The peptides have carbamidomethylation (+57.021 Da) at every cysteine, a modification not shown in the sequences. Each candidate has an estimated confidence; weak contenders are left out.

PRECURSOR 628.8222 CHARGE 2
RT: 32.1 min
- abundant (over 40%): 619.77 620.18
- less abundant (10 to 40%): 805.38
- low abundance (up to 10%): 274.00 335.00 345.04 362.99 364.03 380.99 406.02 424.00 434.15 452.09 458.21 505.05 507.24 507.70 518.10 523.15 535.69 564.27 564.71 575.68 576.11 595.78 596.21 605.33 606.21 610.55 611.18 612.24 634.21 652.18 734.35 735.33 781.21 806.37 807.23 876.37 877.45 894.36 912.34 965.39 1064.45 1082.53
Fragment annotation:
ion	m/z
y2	274.00
y3	345.04
y4	458.21
y5	605.33
y6	734.35
y7	805.38
y8	876.37
y9 2+	507.24
y11 2+	564.27
b4	380.99
b5	452.09
b6	523.15
b7	652.18
b9	912.34
b4-H2O	362.99
b5-H2O	434.15
b6-H2O	505.05
precursor-H2O 2+	619.77
b4-H2O iso1	364.03
y6 iso1	735.33
y7 iso1	806.37
y8 iso1	877.45
Peptide candidates:
1. EGGHAAEFIAVR, near certain, 99%
Modified residues: none
Molecular formula: C55H85N17O17
Precursor error: -0.9 ppm
Cleavages seen: 9 of 11
Source protein: NH(3)-dependent NAD(+) synthetase (nadE, A0A7Y2R375)
Neutral mass: 1255.630 Da
Residues the ladder does not order: V11-R12

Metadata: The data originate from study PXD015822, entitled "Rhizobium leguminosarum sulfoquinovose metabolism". The sample derives from Rhizobium cf. leguminosarum. Enzymatic digestion was performed using trypsin. Tandem mass spectra were obtained on LTQ Orbitrap Elite by means of CID fragmentation. The fragment scans are low resolution (about ±0.5 m/z).